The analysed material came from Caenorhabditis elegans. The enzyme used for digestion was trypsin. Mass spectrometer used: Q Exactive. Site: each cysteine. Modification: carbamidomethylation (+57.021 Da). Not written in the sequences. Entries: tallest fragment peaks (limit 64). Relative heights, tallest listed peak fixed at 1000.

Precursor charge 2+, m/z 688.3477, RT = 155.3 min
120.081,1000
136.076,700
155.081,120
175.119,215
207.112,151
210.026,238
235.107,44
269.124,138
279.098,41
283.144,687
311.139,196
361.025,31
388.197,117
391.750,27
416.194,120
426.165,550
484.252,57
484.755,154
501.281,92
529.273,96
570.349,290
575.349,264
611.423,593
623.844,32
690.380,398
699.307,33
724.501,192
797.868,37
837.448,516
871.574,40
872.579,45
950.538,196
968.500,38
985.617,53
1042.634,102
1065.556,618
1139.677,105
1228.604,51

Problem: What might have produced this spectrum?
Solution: FYDLFDSSLLR (firm, 99%)

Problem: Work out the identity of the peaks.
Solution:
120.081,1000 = imm. F
136.076,700 = imm. Y
155.081,120 = unassigned
175.119,215 = y_1
207.112,151 = unassigned
210.026,238 = unassigned
235.107,44 = unassigned
269.124,138 = unassigned
279.098,41 = internal YD
283.144,687 = a_2
311.139,196 = b_2
361.025,31 = unassigned
388.197,117 = unassigned
391.750,27 = unassigned
416.194,120 = unassigned
426.165,550 = b_3
484.252,57 = unassigned
484.755,154 = unassigned
501.281,92 = unassigned
529.273,96 = unassigned
570.349,290 = unassigned
575.349,264 = y_5
611.423,593 = unassigned
623.844,32 = unassigned
690.380,398 = y_6
699.307,33 = unassigned
724.501,192 = unassigned
797.868,37 = unassigned
837.448,516 = y_7
871.574,40 = unassigned
872.579,45 = unassigned
950.538,196 = y_8
968.500,38 = unassigned
985.617,53 = unassigned
1042.634,102 = unassigned
1065.556,618 = y_9
1139.677,105 = unassigned
1228.604,51 = unassigned

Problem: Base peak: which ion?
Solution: Ion imm. F is the peak at m/z 120.081: the immonium ion of phenylalanine.

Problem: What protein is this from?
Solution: Probable exosome complex exonuclease RRP44 (dis-3, Q17632), residues 85 to 95.

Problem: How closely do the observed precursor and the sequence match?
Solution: The expected m/z is 688.3483, making the error -0.8 ppm.